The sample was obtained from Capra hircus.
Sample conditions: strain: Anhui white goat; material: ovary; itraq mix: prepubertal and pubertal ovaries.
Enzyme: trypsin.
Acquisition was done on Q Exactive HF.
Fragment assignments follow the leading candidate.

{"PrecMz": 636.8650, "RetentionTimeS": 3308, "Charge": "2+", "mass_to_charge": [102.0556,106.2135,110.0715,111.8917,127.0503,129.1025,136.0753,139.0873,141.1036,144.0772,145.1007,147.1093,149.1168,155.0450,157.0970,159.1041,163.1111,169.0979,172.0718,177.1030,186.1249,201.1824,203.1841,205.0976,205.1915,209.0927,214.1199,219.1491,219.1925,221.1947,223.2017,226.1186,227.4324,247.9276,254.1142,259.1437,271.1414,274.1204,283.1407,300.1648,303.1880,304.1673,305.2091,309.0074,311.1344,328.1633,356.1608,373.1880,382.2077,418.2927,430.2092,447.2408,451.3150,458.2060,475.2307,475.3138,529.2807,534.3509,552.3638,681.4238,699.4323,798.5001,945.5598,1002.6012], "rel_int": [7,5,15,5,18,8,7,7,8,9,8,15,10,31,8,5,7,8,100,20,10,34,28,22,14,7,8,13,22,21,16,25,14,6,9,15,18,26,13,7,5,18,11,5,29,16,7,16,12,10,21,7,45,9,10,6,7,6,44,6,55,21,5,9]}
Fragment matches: 129.1025 internal VG-CO, 144.0772 a2, 155.0450 b2-NH3, 157.0970 internal VG, 172.0718 b2, 177.1030 internal GF-CO, 186.1249 internal NV-CO, 205.0976 internal GF, 214.1199 internal NV, 254.1142 b3-NH3, 271.1414 b3, 300.1648 a4, 304.1673 internal VGF, 311.1344 b4-NH3, 328.1633 b4, 451.3150 y1, 458.2060 b5-NH3, 475.2307 b5, 534.3509 y2-H2O, 552.3638 y2, 681.4238 y3-H2O, 699.4323 y3, 798.5001 y4, 945.5598 y5, 1002.6012 y6
Candidate sequences: {"GNVGFVFTK(itraq8)": "very high"}
Mods: an iTRAQ 8-plex tag on K9
Molecular formula: C53[13C]7H93N14[15N]O15
Theoretical neutral mass: 1271.7181 Da
Mass error: -2.1 ppm
Share of listed intensity explained: 52%
Bonds covered: 7 of 8
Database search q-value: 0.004
Neutral mass: 1271.715 Da
Order not shown by the fragments: G1-N2